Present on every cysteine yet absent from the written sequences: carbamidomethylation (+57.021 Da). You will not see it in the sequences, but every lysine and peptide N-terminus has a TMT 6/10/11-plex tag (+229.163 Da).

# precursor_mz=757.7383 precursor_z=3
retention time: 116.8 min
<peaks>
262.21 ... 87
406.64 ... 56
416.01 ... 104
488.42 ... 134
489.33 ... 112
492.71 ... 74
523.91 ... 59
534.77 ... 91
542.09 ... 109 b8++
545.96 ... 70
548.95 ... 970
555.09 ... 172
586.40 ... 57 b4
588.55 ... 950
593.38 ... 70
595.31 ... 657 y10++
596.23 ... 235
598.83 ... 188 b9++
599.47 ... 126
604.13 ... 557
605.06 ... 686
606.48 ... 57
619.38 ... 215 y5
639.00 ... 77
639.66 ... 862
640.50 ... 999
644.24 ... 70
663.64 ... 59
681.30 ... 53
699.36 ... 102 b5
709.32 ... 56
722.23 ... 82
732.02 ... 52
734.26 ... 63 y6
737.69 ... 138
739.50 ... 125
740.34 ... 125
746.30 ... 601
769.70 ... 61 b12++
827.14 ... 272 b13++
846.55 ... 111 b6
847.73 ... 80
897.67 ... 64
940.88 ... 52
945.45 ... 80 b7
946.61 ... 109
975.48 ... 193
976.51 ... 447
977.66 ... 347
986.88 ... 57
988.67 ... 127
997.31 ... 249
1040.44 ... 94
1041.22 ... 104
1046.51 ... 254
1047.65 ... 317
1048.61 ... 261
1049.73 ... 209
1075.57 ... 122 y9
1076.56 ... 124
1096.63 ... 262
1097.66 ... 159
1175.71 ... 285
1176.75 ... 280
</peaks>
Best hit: SGLVLFVHNPEDDPIAYR
P(correct): 0.98
Elemental formula: C101[13C]4H160N25[15N]O30
Explained intensity: 15%
Cleavages seen: 8 of 17
Residues whose order the peaks leave open: S1-V4, P10-D12, P14-R18

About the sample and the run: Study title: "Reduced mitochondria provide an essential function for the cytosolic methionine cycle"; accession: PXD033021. The sample was prepared from Paratrimastix pyriformis. Conditions of this sample: material: cells; tmt channels: differential centrifugation subcellular fractions (LOPIT). Proteins were cut into peptides with trypsin. Instrument and fragmentation method: Orbitrap Fusion, CID. Fragments were measured at unit resolution, so match them within 0.5 m/z.